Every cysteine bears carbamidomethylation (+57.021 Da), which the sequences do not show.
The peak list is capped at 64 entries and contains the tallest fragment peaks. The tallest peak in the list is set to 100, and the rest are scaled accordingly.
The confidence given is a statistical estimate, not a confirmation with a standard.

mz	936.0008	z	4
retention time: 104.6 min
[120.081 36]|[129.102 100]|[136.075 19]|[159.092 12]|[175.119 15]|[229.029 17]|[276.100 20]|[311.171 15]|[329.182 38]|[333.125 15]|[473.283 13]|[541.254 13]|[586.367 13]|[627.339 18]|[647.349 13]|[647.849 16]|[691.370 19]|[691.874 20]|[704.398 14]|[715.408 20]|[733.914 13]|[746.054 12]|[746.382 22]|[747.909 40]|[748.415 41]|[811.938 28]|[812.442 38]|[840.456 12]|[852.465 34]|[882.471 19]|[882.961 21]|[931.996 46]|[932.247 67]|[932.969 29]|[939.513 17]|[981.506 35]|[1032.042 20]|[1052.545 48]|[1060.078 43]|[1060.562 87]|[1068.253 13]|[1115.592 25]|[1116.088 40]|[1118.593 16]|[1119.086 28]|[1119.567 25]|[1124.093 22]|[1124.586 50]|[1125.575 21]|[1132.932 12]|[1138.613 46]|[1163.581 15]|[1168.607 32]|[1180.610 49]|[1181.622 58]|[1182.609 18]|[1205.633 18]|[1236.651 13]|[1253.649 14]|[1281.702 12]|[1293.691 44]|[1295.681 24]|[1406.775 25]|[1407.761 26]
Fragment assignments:
mz,ion
175.119,y1 +R
473.283,y4 +NLA
586.367,y5 +L
715.408,y6 +E
852.465,y7 +H
981.506,y8 +E
1052.545,y9 +A
1180.610,y10 +Q
1293.691,y11 +L
647.349,y11 2+
1406.775,y12 +I
882.471,y15 2+ +EEV
1060.078,y19 2+
1124.093,y20 2+ +Q
329.182,b3 +KAE
541.254,b5 +PD
627.339,b11 2+
691.370,b12 2+ +Q
747.909,b13 2+ +L
811.938,b14 2+ +Q
840.456,b15 2+ +G
1118.593,b20 2+
746.054,b20 3+
1163.581,y10-NH3
1115.592,y20-NH3 2+
311.171,b3-H2O
1236.651,b11-NH3
647.849,y11 2+ iso1
691.874,b12 2+ iso1
746.382,b20 3+ iso1
748.415,b13 2+ iso1
812.442,b14 2+ iso1
1116.088,y20-NH3 2+ iso1
1119.086,b20 2+ iso1
1124.586,y20 2+ iso1
1181.622,y10 iso1
Candidate peptides:
  KAEPDVKKLEDQLQGGQLEEVILQAEHELNLAR - 0.99
Monoisotopic mass: 3739.9745 Da
Precursor mass error: -0.1 ppm
Intensity explained: 55%
Backbone bonds with an ion: 19 of 32
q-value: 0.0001
Order taken from the database: K1-E3, P4-D5, V6-D11, G16-L18, N30-A32

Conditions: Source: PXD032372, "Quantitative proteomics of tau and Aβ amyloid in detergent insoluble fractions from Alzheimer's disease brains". Species sampled: Homo sapiens. Experimental condition: material: frontal cortex; clinical group: Alzheimer's disease. Protease for the digest: Lys-N. How were the spectra acquired? On Orbitrap Eclipse, using HCD.